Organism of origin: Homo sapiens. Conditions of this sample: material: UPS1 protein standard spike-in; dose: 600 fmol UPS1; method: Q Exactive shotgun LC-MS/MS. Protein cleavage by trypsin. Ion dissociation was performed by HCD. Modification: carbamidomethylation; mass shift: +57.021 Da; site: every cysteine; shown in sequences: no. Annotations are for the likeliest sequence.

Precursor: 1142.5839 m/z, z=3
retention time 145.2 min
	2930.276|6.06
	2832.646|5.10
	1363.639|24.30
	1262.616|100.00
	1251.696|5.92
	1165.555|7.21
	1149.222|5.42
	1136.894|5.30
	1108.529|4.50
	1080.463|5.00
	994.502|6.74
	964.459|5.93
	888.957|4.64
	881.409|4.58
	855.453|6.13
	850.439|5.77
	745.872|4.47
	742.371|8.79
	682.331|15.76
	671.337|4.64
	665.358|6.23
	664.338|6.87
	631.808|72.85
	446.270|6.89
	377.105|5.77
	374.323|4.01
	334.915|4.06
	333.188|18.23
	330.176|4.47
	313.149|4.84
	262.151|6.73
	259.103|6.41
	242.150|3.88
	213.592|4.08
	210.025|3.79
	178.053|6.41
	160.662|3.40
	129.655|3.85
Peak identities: 262.151 [y2], 333.188 [y3], 446.270 [y4], 664.338 [y6], 850.439 [y8], 994.502 [y10], 1108.529 [y12], 1165.555 [y13], 1262.616 [y14], 631.808 [y14^2], 1363.639 [y15], 682.331 [y15^2], 259.103 [b3], 671.337 [b7], 742.371 [b8], 855.453 [b9], 1251.696 [b13-17], 1136.894 [precursor-17^3], 313.149 [internal-TPGG]
Candidates, best first:
  SGNVAELALKATLVESSTSGFTPGGGGSSVSMIASR (prob. 0.90)
Mods: none
Molecular formula: C144H241N41O53S
Calculated mass: 3424.7144 Da
Precursor error: +4.5 ppm
Share of listed intensity explained: 78%
Backbone bonds with an ion: 14 of 35
From protein: Nuclear autoantigenic sperm protein (NASP, P49321)
Organism: Homo sapiens
Observed mass: 3424.730 Da